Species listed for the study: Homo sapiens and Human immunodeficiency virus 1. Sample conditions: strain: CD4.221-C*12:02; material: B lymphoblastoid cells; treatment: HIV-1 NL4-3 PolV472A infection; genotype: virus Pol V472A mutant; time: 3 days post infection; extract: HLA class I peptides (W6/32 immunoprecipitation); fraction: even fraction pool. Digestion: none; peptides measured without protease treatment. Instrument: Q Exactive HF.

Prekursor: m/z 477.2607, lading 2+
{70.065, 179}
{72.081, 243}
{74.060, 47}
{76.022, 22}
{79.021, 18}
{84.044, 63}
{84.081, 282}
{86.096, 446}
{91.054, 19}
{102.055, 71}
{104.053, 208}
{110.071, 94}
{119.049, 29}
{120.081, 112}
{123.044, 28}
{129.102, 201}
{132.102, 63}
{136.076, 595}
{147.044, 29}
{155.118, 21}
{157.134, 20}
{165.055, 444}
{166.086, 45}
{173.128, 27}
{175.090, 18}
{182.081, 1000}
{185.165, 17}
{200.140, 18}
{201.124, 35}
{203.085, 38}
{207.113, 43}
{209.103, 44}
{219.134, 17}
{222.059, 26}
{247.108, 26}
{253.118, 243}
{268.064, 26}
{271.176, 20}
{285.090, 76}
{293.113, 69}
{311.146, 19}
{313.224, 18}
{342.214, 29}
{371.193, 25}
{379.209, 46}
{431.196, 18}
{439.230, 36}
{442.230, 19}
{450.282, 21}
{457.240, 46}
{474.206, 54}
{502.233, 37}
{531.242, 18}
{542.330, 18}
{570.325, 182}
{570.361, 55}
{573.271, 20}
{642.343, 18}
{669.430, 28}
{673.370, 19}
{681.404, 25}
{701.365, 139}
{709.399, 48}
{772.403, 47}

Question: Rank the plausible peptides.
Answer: KAITGVVCY - almost certain, 99%

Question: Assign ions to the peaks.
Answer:
182.081	y1+
285.090	y2+
200.140	b2+
313.224	b3+
570.361	b6+
669.430	b7+
175.090	int VC-CO
203.085	int VC
72.081	immonium V
74.060	immonium T
84.081	immonium K-NH3
86.096	immonium L/I
136.076	immonium Y
Probably co-isolated: KAAADLMAY [z=2] - y2+ 253.118, b3+ 271.176, b4+ 342.214, b5+ 457.240, b6+ 570.325, b7+ 701.365, b8+ 772.403